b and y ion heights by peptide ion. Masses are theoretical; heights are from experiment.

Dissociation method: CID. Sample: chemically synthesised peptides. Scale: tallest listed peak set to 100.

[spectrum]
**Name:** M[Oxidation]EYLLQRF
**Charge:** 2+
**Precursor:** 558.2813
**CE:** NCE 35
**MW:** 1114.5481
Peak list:
166.0863[5] (y1)
277.0853[26] (b2)
322.1874[37] (y2)
420.2423[3] (y6^2)
440.1486[60] (b3)
450.2459[51] (y3)
475.7419[100] (b7^2)
484.7636[5] (y7^2)
563.3300[33] (y4)
666.3167[21] (b5)
676.4141[48] (y5)
794.3753[13] (b6)
839.4774[53] (y6)
950.4764[7] (b7)
968.5200[3] (y7)

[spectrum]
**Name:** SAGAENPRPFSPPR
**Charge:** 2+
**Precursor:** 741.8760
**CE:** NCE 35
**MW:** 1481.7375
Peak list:
216.0979[2] (b3)
272.1717[5] (y2)
287.1350[4] (b4)
369.2245[26] (y3)
416.1776[7] (b5)
428.7430[4] (y7^2)
440.7172[1] (b9^2)
456.2565[14] (y4)
477.2694[35] (y8^2)
514.2514[4] (b10^2)
530.2205[6] (b6)
534.2909[100] (y9^2)
557.7675[5] (b11^2)
598.8122[6] (y10^2)
603.3250[9] (y5)
606.2938[6] (b12^2)
627.2733[9] (b7)
634.3307[42] (y11^2)
662.8415[25] (y12^2)
698.3600[27] (y13^2)
700.3777[88] (y6)
783.3744[35] (b8)
856.4788[2] (y7)
880.4272[2] (b9)
953.5316[9] (y8)
1027.4956[10] (b10)
1067.5745[2] (y9)
1114.5276[37] (b11)
1211.5803[5] (b12)
1308.6332[11] (b13)

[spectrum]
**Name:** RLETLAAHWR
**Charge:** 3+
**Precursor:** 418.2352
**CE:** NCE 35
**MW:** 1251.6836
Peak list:
175.1190[7] (y1)
181.1028[2] (y2^2)
249.6322[78] (y3^2)
250.6450[5] (b4^2)
270.1924[3] (b2)
285.1508[44] (y4^2)
307.1870[8] (b5^2)
320.6693[56] (y5^2)
342.7056[12] (b6^2)
361.1983[72] (y2)
377.2114[12] (y6^2)
378.2242[5] (b7^2)
399.2350[31] (b3)
427.7352[8] (y7^2)
446.7536[21] (b8^2)
492.2565[3] (y8^2)
498.2572[100] (y3)
500.2827[93] (b4)
539.7933[7] (b9^2)
548.7985[7] (y9^2)
569.2943[89] (y4)
613.3668[79] (b5)
640.3314[64] (y5)
684.4039[50] (b6)
753.4155[3] (y6)
755.4410[36] (b7)